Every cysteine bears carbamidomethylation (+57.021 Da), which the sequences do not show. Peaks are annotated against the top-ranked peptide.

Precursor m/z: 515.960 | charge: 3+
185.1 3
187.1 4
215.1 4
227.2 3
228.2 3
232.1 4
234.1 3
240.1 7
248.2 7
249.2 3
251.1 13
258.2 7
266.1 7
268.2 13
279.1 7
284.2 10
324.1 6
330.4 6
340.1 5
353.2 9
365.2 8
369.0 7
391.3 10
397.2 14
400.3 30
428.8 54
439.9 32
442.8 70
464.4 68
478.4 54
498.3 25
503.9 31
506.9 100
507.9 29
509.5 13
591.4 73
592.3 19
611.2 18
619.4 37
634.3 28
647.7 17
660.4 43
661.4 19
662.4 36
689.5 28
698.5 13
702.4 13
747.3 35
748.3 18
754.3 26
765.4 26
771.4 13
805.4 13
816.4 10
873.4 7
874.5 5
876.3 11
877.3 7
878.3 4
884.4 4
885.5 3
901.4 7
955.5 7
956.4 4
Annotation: y(2)-H2O = 234.1, y(3) = 365.2, b(3) or y(7)-H2O²⁺ = 391.3, y(7)²⁺ = 400.3, y(12)³⁺ = 439.9, b(8)²⁺ = 442.8, y(9)²⁺ = 464.4, b(9)²⁺ = 478.4, y(5) = 591.4, y(5) isotope = 592.3, b(5) = 619.4, b(12)²⁺ = 647.7, y(6) = 662.4, b(13)-H2O²⁺ = 689.5, b(13)²⁺ = 698.5, b(7) = 747.3, b(7) isotope = 748.3, b(8) = 884.4, b(8) isotope = 885.5, b(9) = 955.5, b(9) isotope = 956.4
Top hit: IDR[Label:13C(6)]LDGAHAPELTK[Label:2H(4)]
Match confidence: very strong, 99%
Chemical formula: C60[13C]6H106[2H]4N20O22 | Measured neutral mass: 1544.858 Da | Residues whose order the peaks leave open: I1-D2, R3-D5, G6-A7, P10-E11

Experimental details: Source organism: Homo sapiens. Sample details: strain: 293T; material: cell lysate; extract: streptavidin affinity purification. Proteolysis: trypsin. Instrument | LTQ Orbitrap Velos. Fragments were measured at unit resolution, so match them within 0.5 m/z.